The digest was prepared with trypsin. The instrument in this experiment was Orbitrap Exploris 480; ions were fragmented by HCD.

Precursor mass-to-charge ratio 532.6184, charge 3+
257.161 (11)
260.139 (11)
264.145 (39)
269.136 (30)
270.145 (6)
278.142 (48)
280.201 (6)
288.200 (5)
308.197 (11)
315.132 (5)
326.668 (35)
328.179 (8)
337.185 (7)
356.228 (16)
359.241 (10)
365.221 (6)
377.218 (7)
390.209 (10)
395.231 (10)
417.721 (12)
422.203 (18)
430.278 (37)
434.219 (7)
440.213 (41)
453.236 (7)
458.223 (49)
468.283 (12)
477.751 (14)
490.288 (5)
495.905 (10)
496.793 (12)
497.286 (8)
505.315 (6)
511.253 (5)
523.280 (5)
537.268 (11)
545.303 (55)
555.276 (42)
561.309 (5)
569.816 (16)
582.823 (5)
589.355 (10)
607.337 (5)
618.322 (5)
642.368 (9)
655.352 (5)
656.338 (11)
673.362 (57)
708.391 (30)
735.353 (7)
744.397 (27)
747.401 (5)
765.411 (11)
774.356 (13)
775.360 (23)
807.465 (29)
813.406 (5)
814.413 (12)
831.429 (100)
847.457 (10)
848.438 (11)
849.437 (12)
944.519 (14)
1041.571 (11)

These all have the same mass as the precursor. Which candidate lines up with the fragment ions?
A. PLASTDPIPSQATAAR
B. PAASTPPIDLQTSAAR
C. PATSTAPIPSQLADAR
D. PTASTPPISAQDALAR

It's D: PTASTPPISAQDALAR.

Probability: 0.99
Marked peaks: 270.145 -> b3; 308.197 -> int PPI; 315.132 -> int AQD; 328.179 -> y6-H2O^2+; 337.185 -> y6^2+; 359.241 -> y3; 395.231 -> int PPIS; 430.278 -> y4; 440.213 -> b5-H2O; 458.223 -> b5; 537.268 -> b6-H2O; 545.303 -> y5; 555.276 -> b6; 561.309 -> y11-NH3^2+; 569.816 -> y11^2+; 655.352 -> y6-H2O; 656.338 -> y6-NH3; 673.362 -> y6; 744.397 -> y7; 747.401 -> b8-H2O; 765.411 -> b8; 814.413 -> y8-NH3; 831.429 -> y8; 944.519 -> y9; 1041.571 -> y10
Probable second peptide in the scan: AGKVTELFAK/2 at m/z 532.31, with 257.161 -> b3; 356.228 -> b4; 365.221 -> y3; 708.391 -> y6; 807.465 -> y7